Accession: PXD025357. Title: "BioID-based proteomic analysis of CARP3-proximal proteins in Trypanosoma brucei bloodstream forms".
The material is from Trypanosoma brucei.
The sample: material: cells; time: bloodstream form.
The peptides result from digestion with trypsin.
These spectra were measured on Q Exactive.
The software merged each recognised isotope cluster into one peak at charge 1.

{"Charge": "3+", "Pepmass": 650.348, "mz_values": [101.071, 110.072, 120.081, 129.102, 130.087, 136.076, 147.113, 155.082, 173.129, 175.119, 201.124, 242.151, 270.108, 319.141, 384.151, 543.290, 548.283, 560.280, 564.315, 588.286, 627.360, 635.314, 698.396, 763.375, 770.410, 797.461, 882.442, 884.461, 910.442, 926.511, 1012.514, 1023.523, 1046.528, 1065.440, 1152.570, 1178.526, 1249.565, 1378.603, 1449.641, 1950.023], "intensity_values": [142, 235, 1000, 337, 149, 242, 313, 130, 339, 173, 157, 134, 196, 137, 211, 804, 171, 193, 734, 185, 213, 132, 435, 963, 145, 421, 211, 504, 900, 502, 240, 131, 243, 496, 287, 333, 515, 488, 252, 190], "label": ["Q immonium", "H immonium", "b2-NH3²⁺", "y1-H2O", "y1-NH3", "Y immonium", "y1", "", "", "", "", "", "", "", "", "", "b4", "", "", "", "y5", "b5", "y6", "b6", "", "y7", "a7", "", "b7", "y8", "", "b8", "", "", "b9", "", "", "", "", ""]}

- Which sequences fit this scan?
  #1 RVEYSQFLEVASQHKK - very high, 99%

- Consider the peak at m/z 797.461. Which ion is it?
  Peak at m/z 797.461, assigned y7: the last 7 residues (VASQHKK), charge 1+.